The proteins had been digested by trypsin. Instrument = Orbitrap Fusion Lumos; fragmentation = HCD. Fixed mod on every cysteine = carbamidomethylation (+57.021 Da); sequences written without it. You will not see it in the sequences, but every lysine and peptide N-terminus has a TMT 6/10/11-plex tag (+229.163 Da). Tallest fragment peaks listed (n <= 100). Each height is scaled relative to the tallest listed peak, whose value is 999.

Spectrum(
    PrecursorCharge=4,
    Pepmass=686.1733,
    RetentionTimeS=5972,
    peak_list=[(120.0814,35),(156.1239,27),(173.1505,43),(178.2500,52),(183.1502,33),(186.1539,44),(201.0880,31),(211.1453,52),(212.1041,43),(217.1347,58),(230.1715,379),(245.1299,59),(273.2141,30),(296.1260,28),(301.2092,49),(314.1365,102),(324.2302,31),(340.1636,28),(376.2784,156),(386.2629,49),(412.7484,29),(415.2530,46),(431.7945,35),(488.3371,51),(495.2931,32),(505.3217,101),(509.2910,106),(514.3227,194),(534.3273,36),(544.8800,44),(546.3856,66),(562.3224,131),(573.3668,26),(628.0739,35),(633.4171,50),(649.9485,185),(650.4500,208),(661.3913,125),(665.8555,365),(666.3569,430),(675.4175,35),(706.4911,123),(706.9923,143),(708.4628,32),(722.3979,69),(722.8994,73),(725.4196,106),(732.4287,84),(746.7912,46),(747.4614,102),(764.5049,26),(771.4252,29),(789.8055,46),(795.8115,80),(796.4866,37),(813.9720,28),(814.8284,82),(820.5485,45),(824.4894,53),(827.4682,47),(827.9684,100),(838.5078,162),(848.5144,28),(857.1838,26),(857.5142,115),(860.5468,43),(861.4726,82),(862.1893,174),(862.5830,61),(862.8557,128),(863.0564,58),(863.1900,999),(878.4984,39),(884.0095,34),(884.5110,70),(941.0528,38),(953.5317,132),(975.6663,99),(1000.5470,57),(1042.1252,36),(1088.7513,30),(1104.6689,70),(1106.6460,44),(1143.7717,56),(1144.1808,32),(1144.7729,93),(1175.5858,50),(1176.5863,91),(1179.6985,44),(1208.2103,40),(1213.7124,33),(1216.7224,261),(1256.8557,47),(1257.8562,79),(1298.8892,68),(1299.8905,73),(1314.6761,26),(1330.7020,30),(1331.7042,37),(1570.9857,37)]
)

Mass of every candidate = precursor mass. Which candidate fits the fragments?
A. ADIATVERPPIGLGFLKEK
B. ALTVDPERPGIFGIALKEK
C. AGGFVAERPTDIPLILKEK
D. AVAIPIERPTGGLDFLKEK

C = AGGFVAERPTDIPLILKEK.

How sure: secure
Ions assigned: 120.08 (Imm-F) | 230.17 (intact tag) | 273.21 (a1) | 296.13 (internal PTD-H2O) | 301.21 (b1) | 314.14 (internal PTD) | 324.23 (internal IPL) | 376.28 (y1) | 415.25 (b3) | 431.79 (y3^2) | 488.34 (y4^2) | 505.32 (y2) | 509.29 (b8^2) | 534.33 (a4) | 544.88 (y5^2) | 562.32 (b4) | 649.95 (y7^2) | 650.45 (y7^2+i) | 661.39 (b5) | 665.86 (b11^2) | 666.36 (b11^2+i) | 706.49 (y8^2) | 706.99 (y8^2+i) | 722.40 (b12^2) | 722.90 (b12^2+i) | 732.43 (b6) | 827.47 (b14^2) | 861.47 (b7) | 862.58 (y3) | 863.06 (y11^2) | 884.01 (b15^2) | 884.51 (b15^2+i) | 975.67 (y4) | 1000.55 (b8-NH3) | 1088.75 (y5) | 1298.89 (y7) | 1299.89 (y7+i) | 1330.70 (b11) | 1331.70 (b11+i)